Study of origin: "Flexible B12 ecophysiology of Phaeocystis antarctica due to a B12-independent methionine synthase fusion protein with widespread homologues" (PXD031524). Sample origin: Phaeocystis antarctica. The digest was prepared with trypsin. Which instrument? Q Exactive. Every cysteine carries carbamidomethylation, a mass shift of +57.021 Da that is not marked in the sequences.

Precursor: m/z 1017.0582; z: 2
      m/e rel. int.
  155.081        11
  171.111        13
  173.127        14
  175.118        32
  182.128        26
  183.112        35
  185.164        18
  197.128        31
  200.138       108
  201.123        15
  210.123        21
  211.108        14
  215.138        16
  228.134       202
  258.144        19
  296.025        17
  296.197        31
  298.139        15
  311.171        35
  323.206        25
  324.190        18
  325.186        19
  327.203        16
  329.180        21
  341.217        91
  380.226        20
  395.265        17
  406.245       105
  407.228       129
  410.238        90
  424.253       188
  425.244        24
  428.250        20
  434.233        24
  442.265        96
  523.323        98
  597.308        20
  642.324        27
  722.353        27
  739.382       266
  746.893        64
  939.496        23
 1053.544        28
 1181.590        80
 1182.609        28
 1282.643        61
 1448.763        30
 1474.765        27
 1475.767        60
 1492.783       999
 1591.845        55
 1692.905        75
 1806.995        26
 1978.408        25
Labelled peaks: internal TV-CO at 173.127, y1 at 175.118, internal TV-H2O at 183.112, internal VP at 197.128, a2 at 200.138, internal TV at 201.123, b2-H2O at 210.123, b2-NH3 at 211.108, internal IT at 215.138, b2 at 228.134, b3-H2O at 323.206, b3-NH3 at 324.190, b3 at 341.217, b4-H2O at 424.253, y4 at 434.233, b4 at 442.265, b5-H2O at 523.323, y6 at 642.324, y7-NH3 at 722.353, y7 at 739.382, y15 2+ at 746.893, y9 at 939.496, y10 at 1053.544, y12 at 1181.590, y13 at 1282.643, y15-H2O at 1474.765, y15-NH3 at 1475.767, y15 at 1492.783, y16 at 1591.845, y17 at 1692.905
Possible identities:
1. QVITVPLTGANSIPHATTGR, probability 99%
Modified residues: none
Molecular formula: C88H149N27O28
Error: -2.3 ppm
Matched intensity: 78%
Protein match: Small ribosomal subunit protein uS5c (rps5, G9FI76)
Location: 76-95
Stretches of unproven order: Q1-V2, P6-L7, G9-A10, S12-I13, H15-A16, T17-G19